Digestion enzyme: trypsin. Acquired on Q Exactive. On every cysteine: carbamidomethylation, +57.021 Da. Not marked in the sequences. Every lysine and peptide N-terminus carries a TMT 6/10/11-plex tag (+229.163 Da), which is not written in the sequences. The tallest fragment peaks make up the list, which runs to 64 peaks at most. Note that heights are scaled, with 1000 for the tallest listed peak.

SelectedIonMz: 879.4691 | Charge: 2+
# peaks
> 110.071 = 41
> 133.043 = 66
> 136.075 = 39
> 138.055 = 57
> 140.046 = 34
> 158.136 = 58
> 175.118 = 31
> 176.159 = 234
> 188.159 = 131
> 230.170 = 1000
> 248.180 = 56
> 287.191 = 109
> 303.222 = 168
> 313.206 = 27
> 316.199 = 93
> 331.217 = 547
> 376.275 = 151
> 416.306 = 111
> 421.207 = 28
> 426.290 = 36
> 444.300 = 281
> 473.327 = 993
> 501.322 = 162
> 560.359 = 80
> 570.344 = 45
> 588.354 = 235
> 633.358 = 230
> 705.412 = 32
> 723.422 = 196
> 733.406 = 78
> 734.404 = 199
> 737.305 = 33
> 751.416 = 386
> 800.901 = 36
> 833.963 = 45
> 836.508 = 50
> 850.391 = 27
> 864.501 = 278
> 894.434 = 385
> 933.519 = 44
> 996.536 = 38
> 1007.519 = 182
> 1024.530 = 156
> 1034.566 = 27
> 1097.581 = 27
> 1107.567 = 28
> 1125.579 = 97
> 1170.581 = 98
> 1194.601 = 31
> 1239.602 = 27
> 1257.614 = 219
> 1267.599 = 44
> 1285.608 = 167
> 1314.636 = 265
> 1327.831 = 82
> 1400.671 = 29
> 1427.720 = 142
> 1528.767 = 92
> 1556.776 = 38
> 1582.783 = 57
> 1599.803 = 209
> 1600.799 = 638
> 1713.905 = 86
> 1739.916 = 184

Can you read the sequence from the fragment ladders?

The precursor m/z of 879.4691 at charge 2+ translates to a neutral mass of 1756.924 Da.

y series read C-terminus first; origin at water plus a proton (19.018):
y1 376.275: +357.257 = K(+229.16)
y2 473.327: +97.052 = P
y3 633.358: +160.031 = C(+57.02)
y4 734.404: +101.046 = T
y5 894.434: +160.030 = C(+57.02)
y6 1007.519: +113.085 = L/I
y7 1170.581: +163.062 = Y
y8 1257.614: +87.033 = S
y9 1314.636: +57.022 = G
y10 1427.720: +113.084 = L/I
Intact peptide (MH+) less the final y ion: 330.21 = T with the terminal +229.16

The b series goes from the N-terminus, and its starting value is a proton (1.007):
b1 331.217: +330.210 = T with the terminal +229.16
b2 444.300: +113.083 = L/I
b3 501.322: +57.022 = G
b4 588.354: +87.032 = S
b5 751.416: +163.062 = Y
b6 864.501: +113.085 = L/I
b7 1024.530: +160.029 = C(+57.02)
b8 1125.579: +101.049 = T
b9 1285.608: +160.029 = C(+57.02)
Mass difference, last b ion to MH+ minus H2O: 454.31 = perhaps K(+229.16) + P (order unknown)

Peptide matched to the spectrum: TIGSYICTCPK, computed mass 1756.926 Da. These steps cannot tell L from I.

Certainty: 99%
Identified fragments:
m/z 376.275: y1
m/z 473.327: y2
m/z 633.358: y3
m/z 734.404: y4
m/z 894.434: y5
m/z 1007.519: y6
m/z 1170.581: y7
m/z 1257.614: y8
m/z 1314.636: y9
m/z 1427.720: y10
m/z 331.217: b1
m/z 444.300: b2
m/z 501.322: b3
m/z 588.354: b4
m/z 751.416: b5
m/z 864.501: b6
m/z 1024.530: b7
m/z 1125.579: b8
m/z 1285.608: b9
m/z 1239.602: y8-H2O
m/z 426.290: b2-H2O
m/z 570.344: b4-H2O
m/z 733.406: b5-H2O
m/z 1107.567: b8-H2O
m/z 1267.599: b9-H2O
m/z 303.222: a1
m/z 416.306: a2
m/z 560.359: a4
m/z 723.422: a5
m/z 836.508: a6
m/z 996.536: a7
m/z 1097.581: a8
m/z 421.207: internal IGSY
m/z 133.043: immonium C(cam)
m/z 136.075: immonium Y
m/z 230.170: intact tag